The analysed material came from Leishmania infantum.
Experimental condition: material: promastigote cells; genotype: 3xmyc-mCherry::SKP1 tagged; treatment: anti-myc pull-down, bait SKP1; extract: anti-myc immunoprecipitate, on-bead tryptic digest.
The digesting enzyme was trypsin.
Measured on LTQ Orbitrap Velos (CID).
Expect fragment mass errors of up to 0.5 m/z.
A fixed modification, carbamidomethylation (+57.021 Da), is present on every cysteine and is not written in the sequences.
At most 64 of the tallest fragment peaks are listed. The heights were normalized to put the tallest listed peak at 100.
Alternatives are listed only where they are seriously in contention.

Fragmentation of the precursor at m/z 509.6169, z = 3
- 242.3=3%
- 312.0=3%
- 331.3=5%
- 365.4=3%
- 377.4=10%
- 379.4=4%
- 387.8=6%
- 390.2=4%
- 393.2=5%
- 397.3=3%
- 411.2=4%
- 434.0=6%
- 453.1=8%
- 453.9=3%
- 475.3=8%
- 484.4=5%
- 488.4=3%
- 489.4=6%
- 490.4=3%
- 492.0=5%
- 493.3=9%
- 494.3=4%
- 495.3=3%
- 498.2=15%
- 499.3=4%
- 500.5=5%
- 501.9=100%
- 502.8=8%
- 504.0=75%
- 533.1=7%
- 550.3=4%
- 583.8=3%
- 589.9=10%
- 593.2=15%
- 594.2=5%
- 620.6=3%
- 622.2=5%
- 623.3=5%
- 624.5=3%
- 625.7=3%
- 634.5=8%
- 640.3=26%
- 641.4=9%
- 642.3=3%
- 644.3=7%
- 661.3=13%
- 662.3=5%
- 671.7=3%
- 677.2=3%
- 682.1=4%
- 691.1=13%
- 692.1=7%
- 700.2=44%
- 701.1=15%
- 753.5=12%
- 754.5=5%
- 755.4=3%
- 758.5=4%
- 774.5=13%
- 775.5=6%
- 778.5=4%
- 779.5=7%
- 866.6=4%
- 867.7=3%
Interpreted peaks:
397.3  y3 +HIK
640.3  y5 +QD
753.5  y6 +L
377.4  y6(2+)
866.6  y7 +L
498.2  y8(2+) +Q
700.2  y12(2+)
661.3  b6
774.5  b7 +L
691.1  b12(2+) or y12-H2O(2+)
504.0  p-H2O(3+)
641.4  y5 13C
662.3  b6 13C
754.5  y6 13C
775.5  b7 13C
Interpretation: KGEAFQLLQDHIK, firm, 99%
Calculated mass: 1525.8253 Da
Mass error: +2.4 ppm
Intensity explained: 42%
Cleavages seen: 6 of 12
Taxon: Leishmania infantum
Precursor neutral mass: 1525.829 Da
Order not shown by the fragments: G2-F5, Q9-D10, H11-K13